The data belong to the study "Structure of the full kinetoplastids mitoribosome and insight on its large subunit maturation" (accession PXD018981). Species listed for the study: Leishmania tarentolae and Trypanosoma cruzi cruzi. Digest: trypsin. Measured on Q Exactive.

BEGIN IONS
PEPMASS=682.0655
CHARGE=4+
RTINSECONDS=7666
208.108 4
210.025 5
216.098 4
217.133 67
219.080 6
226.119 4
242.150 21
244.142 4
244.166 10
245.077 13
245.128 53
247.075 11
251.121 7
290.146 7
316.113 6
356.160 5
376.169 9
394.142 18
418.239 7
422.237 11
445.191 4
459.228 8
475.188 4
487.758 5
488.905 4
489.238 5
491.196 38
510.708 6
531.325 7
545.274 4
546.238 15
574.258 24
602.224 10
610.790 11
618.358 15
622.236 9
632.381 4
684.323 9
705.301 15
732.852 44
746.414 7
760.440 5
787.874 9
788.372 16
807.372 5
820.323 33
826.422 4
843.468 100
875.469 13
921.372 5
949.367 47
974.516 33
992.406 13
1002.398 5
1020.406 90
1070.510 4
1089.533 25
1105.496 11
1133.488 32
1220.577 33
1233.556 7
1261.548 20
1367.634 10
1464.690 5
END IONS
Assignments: 290.146 y2 +DR, 418.239 y3 +K, 531.325 y4 +L, 618.358 y5 +S, 746.414 y6 +Q, 843.468 y7 +P, 422.237 y7^2+, 974.516 y8 +M, 487.758 y8^2+, 1089.533 y9 +D, 545.274 y9^2+, 1220.577 y10 +M, 610.790 y10^2+, 1367.634 y11 +F, 684.323 y11^2+, 1464.690 y12 +P, 732.852 y12^2+, 488.905 y12^3+, 244.142 b2 +SR, 459.228 b4 +SQ, 574.258 b5 +D, 705.301 b6 +M, 820.323 b7 +D, 949.367 b8 +E, 475.188 b8^2+, 1020.406 b9 +A, 510.708 b9^2+, 1133.488 b10 +L, 1261.548 b11 +Q, 787.874 y13-18^2+, 788.372 y13-17^2+, 1002.398 b9-18, 921.372 a8, 992.406 a9, 1105.496 a10, 1233.556 a11, 216.098 SQ internal, 217.133 PF-28 internal, 219.080 DM-28 internal, 226.119 QP internal, 242.150 LQ internal, 245.077 DE internal, 245.128 PF internal, 247.075 DM internal, 316.113 DEA internal, 376.169 PFM internal, 394.142 FMD internal, 491.196 PFMD internal, 622.236 PFMDM internal, 489.238 y12^3+ iso1
Best candidate: SRSQDMDEALQPFMDMPQSLKDR
Estimated confidence: very high, 99%
Could also be: -
Mods: none
Molecular formula: C112H181N33O40S3
Calculated monoisotopic mass: 2724.2306 Da
Error: +0.9 ppm
Bond coverage: 19 of 22
From protein: Chromosome passenger complex (CPC) protein INCENP N terminal (LtaPh_3539500, A0A640KUY9)
Location: 66-88
Species: Leishmania tarentolae
Neutral mass: 2724.233 Da